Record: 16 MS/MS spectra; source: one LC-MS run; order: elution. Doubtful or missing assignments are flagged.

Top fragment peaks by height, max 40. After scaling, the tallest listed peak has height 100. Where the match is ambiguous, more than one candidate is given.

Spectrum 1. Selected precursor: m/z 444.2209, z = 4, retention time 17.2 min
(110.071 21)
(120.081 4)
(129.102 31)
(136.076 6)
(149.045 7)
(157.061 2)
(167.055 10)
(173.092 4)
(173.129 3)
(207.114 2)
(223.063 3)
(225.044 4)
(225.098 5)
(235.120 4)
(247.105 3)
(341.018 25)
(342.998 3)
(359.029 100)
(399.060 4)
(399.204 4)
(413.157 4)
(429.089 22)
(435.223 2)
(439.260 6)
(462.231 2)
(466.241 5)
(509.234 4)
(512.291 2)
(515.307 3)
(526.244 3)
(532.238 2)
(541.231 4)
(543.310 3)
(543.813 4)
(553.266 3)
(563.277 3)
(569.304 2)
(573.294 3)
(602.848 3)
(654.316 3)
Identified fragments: 466.24 y4; 225.10 b2 +HS; 413.16 b4 +MG; 526.24 b5 +I; 541.23 b9²⁺; 110.07 H immonium
Best match: HSMGIM[Oxidation]HRDVKPHNV
Estimated probability: 0.90
Share of listed intensity explained: 13%
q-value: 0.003

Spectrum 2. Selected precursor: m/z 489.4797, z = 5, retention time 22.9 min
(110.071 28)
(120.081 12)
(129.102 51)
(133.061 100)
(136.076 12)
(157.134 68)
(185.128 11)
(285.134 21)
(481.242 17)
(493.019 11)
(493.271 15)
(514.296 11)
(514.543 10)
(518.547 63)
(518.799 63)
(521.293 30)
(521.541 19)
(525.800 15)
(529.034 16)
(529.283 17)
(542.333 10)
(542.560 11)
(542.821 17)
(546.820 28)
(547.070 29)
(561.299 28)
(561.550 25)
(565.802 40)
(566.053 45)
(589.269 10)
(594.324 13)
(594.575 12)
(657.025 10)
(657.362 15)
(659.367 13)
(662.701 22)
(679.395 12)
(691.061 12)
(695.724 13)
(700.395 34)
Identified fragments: 133.06 y1 +N; 659.37 y6; 662.70 b16³⁺; 700.40 b17³⁺ +I; 110.07 H immonium
Best match: LREKHKIM[Oxidation]HRDVKPSNILVN
Estimated probability: 0.60
Alternative assignments: something unlisted (prob. 0.40)

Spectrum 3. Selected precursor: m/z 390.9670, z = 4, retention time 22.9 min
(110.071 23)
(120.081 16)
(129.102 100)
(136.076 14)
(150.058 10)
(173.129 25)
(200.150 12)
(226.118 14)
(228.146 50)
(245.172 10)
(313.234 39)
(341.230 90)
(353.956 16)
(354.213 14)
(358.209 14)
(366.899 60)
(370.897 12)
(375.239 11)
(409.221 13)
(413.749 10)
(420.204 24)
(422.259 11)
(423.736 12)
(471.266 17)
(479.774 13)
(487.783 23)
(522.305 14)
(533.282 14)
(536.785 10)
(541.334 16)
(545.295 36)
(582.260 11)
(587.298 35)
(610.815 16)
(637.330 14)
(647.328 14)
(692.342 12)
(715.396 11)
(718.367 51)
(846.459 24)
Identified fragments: 150.06 y1 +M; 420.20 y3 +RN; 533.28 y4 +I; 647.33 y5 +N; 718.37 y6 +A; 846.46 y7 +K; 423.74 y7²⁺; 487.78 y8²⁺ +K; 545.30 y9²⁺ +D; 610.82 y10²⁺ +M; 228.15 b2 +RA; 341.23 b3 +I; 587.30 b5 +MD; 715.40 b6 +K; 471.27 b12³⁺; 536.79 y9-NH3²⁺; 200.15 a2; 313.23 a3
Best match: RAIMDKKANIRNM
Estimated probability: 0.99
Share of listed intensity explained: 52%
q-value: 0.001

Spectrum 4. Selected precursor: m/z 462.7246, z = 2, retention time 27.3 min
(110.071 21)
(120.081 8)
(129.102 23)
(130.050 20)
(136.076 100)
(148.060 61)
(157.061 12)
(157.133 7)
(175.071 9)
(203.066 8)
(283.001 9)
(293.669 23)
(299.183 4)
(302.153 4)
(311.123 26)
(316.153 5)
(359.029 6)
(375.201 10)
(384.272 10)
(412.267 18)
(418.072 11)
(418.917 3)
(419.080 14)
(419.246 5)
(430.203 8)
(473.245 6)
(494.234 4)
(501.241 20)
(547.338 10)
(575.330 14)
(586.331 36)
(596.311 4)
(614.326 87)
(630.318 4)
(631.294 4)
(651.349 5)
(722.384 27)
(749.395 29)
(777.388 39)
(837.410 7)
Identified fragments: 148.06 y1 +E; 311.12 y2 +Y; 651.35 y5 +RAL; 722.38 y6 +A; 837.41 y7 +D; 203.07 b2 +SD; 430.20 b4 +AR; 501.24 b5 +A; 614.33 b6 +L; 777.39 b7 +Y; 130.05 y1-H2O; 596.31 b6-H2O; 175.07 a2; 473.25 a5; 586.33 a6; 749.40 a7; 299.18 internal ARA; 412.27 internal ARAL; 136.08 Y immonium
Best match: SDARALYE
Estimated probability: 0.99
Share of listed intensity explained: 71%
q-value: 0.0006

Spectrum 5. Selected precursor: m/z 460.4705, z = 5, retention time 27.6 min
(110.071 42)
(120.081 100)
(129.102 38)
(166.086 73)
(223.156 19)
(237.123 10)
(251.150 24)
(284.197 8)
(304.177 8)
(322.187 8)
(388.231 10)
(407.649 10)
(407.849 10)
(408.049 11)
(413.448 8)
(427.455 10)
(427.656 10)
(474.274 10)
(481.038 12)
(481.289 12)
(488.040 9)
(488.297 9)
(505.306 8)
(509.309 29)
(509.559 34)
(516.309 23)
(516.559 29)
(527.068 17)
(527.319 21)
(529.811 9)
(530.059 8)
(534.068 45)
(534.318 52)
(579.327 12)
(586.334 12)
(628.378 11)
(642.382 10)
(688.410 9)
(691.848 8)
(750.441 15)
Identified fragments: 166.09 y1 +F; 237.12 y2 +A; 750.44 y6; 579.33 y14³⁺; 251.15 b2 +HL; 322.19 b3 +A; 642.38 b11²⁺; 474.27 b12³⁺ +H; 304.18 b3-H2O; 223.16 a2; 110.07 H immonium; 120.08 F immonium
Best match: HLALKHRQGKNHKMRIIAF
Estimated probability: 0.90
Share of listed intensity explained: 41%
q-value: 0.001

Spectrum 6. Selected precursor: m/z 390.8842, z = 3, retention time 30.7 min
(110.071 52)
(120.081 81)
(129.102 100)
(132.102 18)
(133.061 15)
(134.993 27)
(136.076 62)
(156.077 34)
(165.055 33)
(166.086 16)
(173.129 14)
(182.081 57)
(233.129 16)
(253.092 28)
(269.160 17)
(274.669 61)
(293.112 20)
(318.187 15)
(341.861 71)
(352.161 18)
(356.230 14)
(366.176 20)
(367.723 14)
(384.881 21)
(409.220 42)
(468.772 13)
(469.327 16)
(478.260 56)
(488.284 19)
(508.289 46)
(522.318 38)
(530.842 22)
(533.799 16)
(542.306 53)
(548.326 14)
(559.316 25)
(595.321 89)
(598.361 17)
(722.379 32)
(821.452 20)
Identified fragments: 166.09 y1 +F; 409.22 y3 +RS; 508.29 y4 +V; 595.32 y5 +S; 478.26 y8²⁺ +RGF; 542.31 y9²⁺ +K; 533.80 y9-NH3²⁺; 384.88 parent-H2O³⁺; 120.08 F immonium
Best match: SKRGFSVRSF
Estimated probability: 0.99
Share of listed intensity explained: 31%
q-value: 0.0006
Further peaks fit a co-eluting peptide: VDHVYAIREA [z=3] - 352.16 b3; 488.28 y4; 559.32 y5; 722.38 y6; 821.45 y7

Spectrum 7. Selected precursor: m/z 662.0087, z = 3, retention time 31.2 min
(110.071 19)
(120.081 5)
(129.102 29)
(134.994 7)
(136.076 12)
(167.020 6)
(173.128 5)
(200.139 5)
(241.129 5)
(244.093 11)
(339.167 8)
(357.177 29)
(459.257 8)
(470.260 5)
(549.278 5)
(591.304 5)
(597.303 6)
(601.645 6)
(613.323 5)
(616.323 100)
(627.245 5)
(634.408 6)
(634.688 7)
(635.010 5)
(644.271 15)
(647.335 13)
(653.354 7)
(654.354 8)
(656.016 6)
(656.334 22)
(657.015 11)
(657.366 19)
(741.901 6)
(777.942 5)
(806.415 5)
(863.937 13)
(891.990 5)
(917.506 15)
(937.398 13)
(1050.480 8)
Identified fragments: 741.90 y13²⁺; 806.42 y14²⁺ +E; 863.94 y15²⁺ +D; 937.40 b8; 1050.48 b9 +I; 917.51 y8-NH3; 459.26 y8-NH3²⁺; 241.13 b2-NH3; 656.02 parent-H2O³⁺; 656.33 parent-NH3³⁺; 110.07 H immonium; 136.08 Y immonium
Best match: TRDETNYGIPQRALRGH
Estimated probability: 0.90
Share of listed intensity explained: 28%
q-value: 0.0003

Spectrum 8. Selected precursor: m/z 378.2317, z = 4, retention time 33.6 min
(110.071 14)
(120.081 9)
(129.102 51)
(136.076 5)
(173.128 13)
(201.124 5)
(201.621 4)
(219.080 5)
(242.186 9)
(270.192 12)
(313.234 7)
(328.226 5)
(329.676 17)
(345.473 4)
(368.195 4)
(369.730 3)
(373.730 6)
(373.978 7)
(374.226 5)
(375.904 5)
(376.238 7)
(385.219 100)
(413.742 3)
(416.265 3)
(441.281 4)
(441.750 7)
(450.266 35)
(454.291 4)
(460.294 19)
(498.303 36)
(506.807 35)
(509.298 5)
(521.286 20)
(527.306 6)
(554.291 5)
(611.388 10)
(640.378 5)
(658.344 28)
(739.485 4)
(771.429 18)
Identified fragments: 521.29 y4; 658.34 y5 +H; 329.68 y5²⁺; 771.43 y6 +I; 450.27 y7²⁺ +K; 506.81 y8²⁺ +L; 375.90 y9³⁺ +I; 270.19 b2 +RL; 385.22 b3 +D; 498.30 b4 +I; 611.39 b5 +L; 739.49 b6 +K; 454.29 b11³⁺; 441.75 y7-NH3²⁺; 368.20 b3-NH3; 373.73 parent-H2O⁴⁺; 373.98 parent-NH3⁴⁺; 242.19 internal LK; 509.30 internal HSRK; 110.07 H immonium; 374.23 parent-NH3⁴⁺ 13C
Best match: RLDILKIHSRKM
Estimated probability: 0.99
Share of listed intensity explained: 70%
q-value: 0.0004

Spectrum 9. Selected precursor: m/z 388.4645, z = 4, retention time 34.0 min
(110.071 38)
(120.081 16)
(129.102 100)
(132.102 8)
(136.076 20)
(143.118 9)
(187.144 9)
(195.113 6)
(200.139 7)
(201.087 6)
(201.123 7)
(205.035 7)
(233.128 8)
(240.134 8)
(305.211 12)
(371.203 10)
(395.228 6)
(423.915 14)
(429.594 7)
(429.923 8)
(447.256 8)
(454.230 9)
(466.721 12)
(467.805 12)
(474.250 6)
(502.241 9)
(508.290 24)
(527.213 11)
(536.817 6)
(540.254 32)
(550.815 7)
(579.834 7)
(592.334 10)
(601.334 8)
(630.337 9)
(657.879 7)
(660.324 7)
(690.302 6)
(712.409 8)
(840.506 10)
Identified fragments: 712.41 b6; 840.51 b7 +K; 550.82 b9²⁺ +PY; 601.33 b10²⁺ +T; 657.88 b11²⁺ +L; 240.13 b2-H2O; 592.33 b10-H2O²⁺; 136.08 Y immonium
Best match: KEGRQIKPYTLMS
Estimated probability: 0.90
Share of listed intensity explained: 15%
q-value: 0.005

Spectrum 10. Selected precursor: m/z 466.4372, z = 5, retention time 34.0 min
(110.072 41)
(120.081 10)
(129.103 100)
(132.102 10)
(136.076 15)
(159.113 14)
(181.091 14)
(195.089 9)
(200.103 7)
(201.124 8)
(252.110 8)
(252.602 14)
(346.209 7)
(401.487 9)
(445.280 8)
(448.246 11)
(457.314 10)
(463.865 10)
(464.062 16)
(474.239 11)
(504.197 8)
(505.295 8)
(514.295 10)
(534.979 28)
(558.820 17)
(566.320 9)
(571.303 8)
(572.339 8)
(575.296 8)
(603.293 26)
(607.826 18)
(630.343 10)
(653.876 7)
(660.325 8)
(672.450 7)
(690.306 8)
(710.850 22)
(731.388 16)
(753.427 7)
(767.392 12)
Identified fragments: 132.10 y1 +I; 571.30 y15³⁺; 252.11 b2 +HN; 195.09 b3²⁺ +H; 504.20 b4 +D; 252.60 b4²⁺; 110.07 H immonium; 120.08 F immonium
Best match: HNHDLGENHHLRVSFSKSTI
Estimated probability: 0.90
Share of listed intensity explained: 19%
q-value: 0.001

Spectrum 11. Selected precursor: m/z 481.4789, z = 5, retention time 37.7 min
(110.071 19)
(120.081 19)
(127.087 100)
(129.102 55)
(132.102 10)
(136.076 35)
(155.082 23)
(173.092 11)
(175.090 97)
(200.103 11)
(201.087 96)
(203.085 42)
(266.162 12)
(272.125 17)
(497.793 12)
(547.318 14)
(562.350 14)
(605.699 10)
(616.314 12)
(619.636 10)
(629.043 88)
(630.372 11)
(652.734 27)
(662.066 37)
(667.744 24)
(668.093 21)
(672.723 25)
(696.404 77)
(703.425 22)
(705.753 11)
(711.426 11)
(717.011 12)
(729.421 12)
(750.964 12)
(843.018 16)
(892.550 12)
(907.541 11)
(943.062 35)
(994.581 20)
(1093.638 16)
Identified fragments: 667.74 y19³⁺; 203.09 b2 +AM; 1093.64 b10; 547.32 b10²⁺; 696.40 b20³⁺; 729.42 b21³⁺ +V; 200.10 y2-H2O; 201.09 y2-NH3; 711.43 y14-NH3²⁺; 175.09 a2; 272.13 internal AEA; 110.07 H immonium
Best match: AMAEALIKHKPSVKGRAQLGVQA
Estimated probability: 0.60
Alternative assignments: something unlisted (prob. 0.40)

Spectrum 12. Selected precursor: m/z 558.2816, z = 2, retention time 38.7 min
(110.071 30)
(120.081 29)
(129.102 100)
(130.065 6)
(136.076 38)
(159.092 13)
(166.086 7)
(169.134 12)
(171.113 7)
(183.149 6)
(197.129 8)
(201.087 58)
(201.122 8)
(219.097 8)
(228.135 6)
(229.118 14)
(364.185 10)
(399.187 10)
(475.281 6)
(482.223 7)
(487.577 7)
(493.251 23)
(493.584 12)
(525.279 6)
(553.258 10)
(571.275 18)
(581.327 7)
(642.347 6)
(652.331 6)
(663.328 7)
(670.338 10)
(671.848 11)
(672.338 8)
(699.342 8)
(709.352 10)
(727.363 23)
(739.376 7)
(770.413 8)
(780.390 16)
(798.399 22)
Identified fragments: 219.10 y2 +EA; 399.19 b4; 571.28 b6 +TA; 670.34 b7 +V; 727.36 b8 +G; 798.40 b9 +A; 201.09 y2-H2O; 770.41 y9-H2O; 482.22 b5-H2O; 553.26 b6-H2O; 652.33 b7-H2O; 709.35 b8-H2O; 780.39 b9-H2O; 171.11 a2; 642.35 a7; 228.14 internal AVG
Best match: PTEATAVGAVEA
Estimated probability: 0.99
Share of listed intensity explained: 37%
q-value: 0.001

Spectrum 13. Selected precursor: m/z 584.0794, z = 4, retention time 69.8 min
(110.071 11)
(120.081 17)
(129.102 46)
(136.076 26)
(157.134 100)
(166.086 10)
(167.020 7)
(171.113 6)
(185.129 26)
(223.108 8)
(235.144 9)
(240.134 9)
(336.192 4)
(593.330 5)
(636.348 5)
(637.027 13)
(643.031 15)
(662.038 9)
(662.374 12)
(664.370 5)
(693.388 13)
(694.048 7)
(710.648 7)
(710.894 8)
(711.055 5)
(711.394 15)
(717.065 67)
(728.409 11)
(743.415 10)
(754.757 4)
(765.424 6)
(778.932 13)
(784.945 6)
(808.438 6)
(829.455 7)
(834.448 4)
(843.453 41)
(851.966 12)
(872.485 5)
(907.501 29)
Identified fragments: 166.09 y1 +F; 223.11 y2 +G; 336.19 y3 +L; 593.33 y5 +EK; 664.37 y6 +A; 693.39 y19³⁺; 717.07 y20³⁺ +A; 754.76 y21³⁺ +I; 185.13 b2 +AI; 728.41 b14²⁺; 784.95 b15²⁺ +L; 157.13 a2; 171.11 internal LG; 120.08 F immonium
Best match: AIATGGRIVPRFSELTAEKLGF
Estimated probability: 0.90
Share of listed intensity explained: 45%
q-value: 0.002

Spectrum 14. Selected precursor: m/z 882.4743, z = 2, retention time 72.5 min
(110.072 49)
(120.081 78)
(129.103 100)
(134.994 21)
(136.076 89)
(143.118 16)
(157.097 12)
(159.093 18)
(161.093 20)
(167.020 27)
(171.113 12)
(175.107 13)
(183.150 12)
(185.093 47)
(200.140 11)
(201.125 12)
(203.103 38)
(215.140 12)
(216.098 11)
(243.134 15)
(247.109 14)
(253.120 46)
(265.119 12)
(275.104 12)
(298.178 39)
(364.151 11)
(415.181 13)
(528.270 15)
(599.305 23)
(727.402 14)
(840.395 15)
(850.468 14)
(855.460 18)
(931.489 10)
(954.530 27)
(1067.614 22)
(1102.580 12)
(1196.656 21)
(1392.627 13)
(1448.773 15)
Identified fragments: 253.12 y2 +YA; 850.47 y7; 1448.77 y13; 203.10 b2 +TT; 364.15 y3-H2O; 185.09 b2-H2O; 298.18 b3-H2O; 175.11 a2; 415.18 internal PSTE; 528.27 internal PSTEL; 599.31 internal PSTELA; 136.08 Y immonium
Best match: TTIPSTELAKQVIEYA
Estimated probability: 0.90
Share of listed intensity explained: 37%
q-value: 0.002

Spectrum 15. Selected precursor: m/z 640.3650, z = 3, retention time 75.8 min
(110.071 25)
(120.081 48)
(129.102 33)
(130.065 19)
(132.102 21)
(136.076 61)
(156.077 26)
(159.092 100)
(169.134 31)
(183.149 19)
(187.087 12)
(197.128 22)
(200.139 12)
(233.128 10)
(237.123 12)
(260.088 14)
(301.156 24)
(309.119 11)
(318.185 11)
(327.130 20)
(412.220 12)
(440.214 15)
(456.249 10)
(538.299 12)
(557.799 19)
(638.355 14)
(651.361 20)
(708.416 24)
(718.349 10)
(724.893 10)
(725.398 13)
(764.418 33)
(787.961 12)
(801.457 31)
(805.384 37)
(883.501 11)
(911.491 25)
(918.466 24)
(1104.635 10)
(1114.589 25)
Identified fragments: 132.10 y1 +L; 318.19 y2 +W; 260.09 b3 +SGD; 1104.64 b10; 708.42 b13²⁺ +PTI; 801.46 b14²⁺ +W; 136.08 Y immonium; 159.09 W immonium
Best match: SGDLAKKKIYPTIWWL
Estimated probability: 0.90
Share of listed intensity explained: 30%
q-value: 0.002

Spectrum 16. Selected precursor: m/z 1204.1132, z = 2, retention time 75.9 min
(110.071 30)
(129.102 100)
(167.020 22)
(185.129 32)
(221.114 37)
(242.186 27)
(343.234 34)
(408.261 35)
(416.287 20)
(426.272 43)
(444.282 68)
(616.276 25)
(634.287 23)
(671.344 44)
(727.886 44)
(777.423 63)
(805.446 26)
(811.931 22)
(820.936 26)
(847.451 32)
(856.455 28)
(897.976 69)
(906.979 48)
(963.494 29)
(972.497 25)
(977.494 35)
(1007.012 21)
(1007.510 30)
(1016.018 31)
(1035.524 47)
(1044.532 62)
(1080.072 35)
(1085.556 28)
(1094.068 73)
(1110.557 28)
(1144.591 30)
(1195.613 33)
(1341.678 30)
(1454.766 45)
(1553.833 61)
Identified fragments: 221.11 y2 +TT; 242.19 b2 +KL; 343.23 b3 +T; 444.28 b4 +T; 805.45 b7 +PTY; 977.49 b9 +GD; 1341.68 b12 +LNH; 671.34 b12²⁺; 1454.77 b13 +L; 727.89 b13²⁺; 1553.83 b14 +V; 777.42 b14²⁺; 820.94 b15²⁺ +S; 856.46 b16²⁺ +A; 906.98 b17²⁺ +T; 972.50 b18²⁺ +M; 1016.02 b19²⁺ +S; 1044.53 b20²⁺ +G; 1094.07 b21²⁺ +V; 1144.59 b22²⁺ +T; 426.27 b4-H2O; 811.93 b15-H2O²⁺; 847.45 b16-H2O²⁺; 897.98 b17-H2O²⁺; 963.49 b18-H2O²⁺; 1007.01 b19-H2O²⁺; 1007.51 b19-NH3²⁺; 1035.52 b20-H2O²⁺; 1085.56 b21-NH3²⁺; 416.29 a4; 110.07 H immonium
Best match: KLTTPTYGDLNHLVSATMSGVTT
Estimated probability: 0.99
Share of listed intensity explained: 79%
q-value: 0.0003

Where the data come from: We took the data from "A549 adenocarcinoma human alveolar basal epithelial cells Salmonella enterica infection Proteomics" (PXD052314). Organisms in this study: Escherichia coli and Homo sapiens. The spectra come from peptides that were not subjected to protease digestion. Fragmentation was carried out by HCD, with Orbitrap Exploris 480 as the instrument.